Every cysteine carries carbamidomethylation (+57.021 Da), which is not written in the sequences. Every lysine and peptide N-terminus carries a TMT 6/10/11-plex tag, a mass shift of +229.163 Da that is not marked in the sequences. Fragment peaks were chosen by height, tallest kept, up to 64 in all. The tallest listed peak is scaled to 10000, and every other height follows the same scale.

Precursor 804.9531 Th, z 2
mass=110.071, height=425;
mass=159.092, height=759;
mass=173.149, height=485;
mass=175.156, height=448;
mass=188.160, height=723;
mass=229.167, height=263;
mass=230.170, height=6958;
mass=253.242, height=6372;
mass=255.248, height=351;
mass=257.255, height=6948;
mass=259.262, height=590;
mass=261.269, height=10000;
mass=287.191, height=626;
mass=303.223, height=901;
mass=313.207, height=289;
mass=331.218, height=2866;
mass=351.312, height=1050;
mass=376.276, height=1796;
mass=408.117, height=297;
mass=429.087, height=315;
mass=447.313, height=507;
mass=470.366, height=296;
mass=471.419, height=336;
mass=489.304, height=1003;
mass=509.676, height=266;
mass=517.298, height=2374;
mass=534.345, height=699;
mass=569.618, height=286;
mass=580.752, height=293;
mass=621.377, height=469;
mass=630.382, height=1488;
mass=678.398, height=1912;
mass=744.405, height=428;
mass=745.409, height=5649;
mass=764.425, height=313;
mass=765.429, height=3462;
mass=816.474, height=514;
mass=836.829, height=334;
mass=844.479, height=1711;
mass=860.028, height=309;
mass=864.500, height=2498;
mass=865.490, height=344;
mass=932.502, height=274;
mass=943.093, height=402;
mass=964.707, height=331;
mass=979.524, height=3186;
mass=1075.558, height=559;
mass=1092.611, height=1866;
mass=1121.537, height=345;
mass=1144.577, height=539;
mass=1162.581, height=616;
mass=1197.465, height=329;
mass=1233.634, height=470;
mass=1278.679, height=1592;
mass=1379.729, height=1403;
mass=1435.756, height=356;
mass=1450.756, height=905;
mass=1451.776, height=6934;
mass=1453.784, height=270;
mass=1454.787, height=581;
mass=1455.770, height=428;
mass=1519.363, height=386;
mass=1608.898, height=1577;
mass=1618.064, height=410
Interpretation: TWIDVSGSSAK (prob. 99%)
Calculated mass: 1607.8925 Da; Precursor mass error: -0.5 ppm; Intensity explained: 49%; Backbone bonds with an ion: 10 of 10; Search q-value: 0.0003
Peak identities: W immonium at 159.092; tag ion at 230.170; a1+ at 303.223; b1+ at 331.218; y1+ at 376.276; y2+ at 447.313; a2+ at 489.304; b2+ at 517.298; y3+ at 534.345; y4+ at 621.377; b3+ at 630.382; y5+ at 678.398; b4+ at 745.409; y6+ at 765.429; b5+ at 844.479; y7+ at 864.500; y8+ at 979.524; b8+ at 1075.558; y9+ at 1092.611; b9-H2O+ at 1144.577; b10+ at 1233.634; y10+ at 1278.679; parent+ at 1608.898

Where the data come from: The sample was sourced from Mytilus galloprovincialis. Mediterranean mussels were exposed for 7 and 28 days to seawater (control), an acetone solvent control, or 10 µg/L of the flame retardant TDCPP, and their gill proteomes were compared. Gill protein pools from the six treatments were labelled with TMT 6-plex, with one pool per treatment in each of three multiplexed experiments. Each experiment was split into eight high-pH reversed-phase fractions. Cleaved with trypsin. Measurements were performed with LTQ Orbitrap Elite as the instrument.